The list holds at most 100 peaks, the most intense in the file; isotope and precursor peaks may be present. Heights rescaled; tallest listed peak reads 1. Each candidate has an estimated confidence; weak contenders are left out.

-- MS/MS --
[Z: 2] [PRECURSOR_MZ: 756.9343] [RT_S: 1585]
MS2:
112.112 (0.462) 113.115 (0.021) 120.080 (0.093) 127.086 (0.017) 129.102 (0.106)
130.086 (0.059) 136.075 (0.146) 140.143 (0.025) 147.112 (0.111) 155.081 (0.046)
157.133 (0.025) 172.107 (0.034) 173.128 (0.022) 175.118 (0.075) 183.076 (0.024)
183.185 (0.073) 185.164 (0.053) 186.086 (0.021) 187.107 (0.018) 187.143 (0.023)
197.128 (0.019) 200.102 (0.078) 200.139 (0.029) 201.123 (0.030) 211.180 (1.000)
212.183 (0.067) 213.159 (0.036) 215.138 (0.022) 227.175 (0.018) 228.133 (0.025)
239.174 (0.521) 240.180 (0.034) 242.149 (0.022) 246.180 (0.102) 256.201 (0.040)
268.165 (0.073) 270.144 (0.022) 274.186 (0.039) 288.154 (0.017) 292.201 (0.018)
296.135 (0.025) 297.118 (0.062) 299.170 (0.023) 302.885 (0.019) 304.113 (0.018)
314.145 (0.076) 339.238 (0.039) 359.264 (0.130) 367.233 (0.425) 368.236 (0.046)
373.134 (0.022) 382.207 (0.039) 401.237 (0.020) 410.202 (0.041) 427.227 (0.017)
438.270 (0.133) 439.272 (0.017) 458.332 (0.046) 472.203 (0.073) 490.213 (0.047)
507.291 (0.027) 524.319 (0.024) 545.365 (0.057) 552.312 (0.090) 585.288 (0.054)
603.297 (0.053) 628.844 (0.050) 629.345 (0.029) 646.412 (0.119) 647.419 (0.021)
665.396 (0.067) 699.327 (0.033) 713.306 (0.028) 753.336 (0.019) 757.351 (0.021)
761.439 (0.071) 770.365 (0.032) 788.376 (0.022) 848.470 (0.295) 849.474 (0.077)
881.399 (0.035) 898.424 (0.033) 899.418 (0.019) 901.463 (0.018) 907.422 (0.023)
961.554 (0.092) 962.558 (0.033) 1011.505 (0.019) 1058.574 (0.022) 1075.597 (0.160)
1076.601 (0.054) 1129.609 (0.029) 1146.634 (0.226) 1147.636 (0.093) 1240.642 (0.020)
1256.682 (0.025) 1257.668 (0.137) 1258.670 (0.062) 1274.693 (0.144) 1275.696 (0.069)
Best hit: [Delta:H(2)C(2)]-VLQANISDTSVIVK (highly likely)
Modified residues: an acetaldehyde adduct on the N-terminus
Monoisotopic mass: 1511.8559 Da
Bonds covered: 12 of 13
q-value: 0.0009
Residues the ladder does not order: V1-L2
Labelled peaks: 147.112 -> y1, 246.180 -> y2, 359.264 -> y3, 458.332 -> y4, 545.365 -> y5, 646.412 -> y6, 761.439 -> y7, 848.470 -> y8, 961.554 -> y9, 1075.597 -> y10, 1146.634 -> y11, 1274.693 -> y12, 239.174 -> b2, 367.233 -> b3, 438.270 -> b4, 552.312 -> b5, 665.396 -> b6, 129.102 -> y1-H2O, 130.086 -> y1-NH3, 1058.574 -> y10-NH3, 1129.609 -> y11-NH3, 1256.682 -> y12-H2O, 1257.668 -> y12-NH3, 628.844 -> y12-H2O^2+, 211.180 -> a2, 339.238 -> a3, 524.319 -> a5, 172.107 -> internal QA-CO, 173.128 -> internal IS-CO, 185.164 -> internal VI-CO, 186.086 -> internal AN, 187.107 -> internal SV, 200.102 -> internal QA, 200.139 -> internal NI-CO, 201.123 -> internal IS, 213.159 -> internal VI, 228.133 -> internal NI, 242.149 -> internal LQ, 270.144 -> internal TSV-H2O, 288.154 -> internal TSV, 299.170 -> internal ANI, 304.113 -> internal SDT, 314.145 -> internal QAN, 401.237 -> internal TSVI, 427.227 -> internal LQAN, 212.183 -> a2 isotope, 240.180 -> b2 isotope, 368.236 -> b3 isotope, 439.272 -> b4 isotope, 629.345 -> y12-H2O^2+ isotope, 647.419 -> y6 isotope, 849.474 -> y8 isotope, 962.558 -> y9 isotope, 1076.601 -> y10 isotope, 1147.636 -> y11 isotope, 1258.670 -> y12-NH3 isotope, 1275.696 -> y12 isotope

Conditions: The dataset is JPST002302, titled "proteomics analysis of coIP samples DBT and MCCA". Source organism: Mus musculus. Co-immunoprecipitation proteomics from mouse hearts to examine interaction partners of BCKDH complex component DBT and of MCCA in wild type versus mitolnc-deficient mice. Specific antibody pull-downs are compared with IgG control pull-downs, with three biological replicates per group, each analysed as several runs. The peptides come from proteins digested with trypsin. The instrument in this experiment was Q Exactive; ions were fragmented by HCD.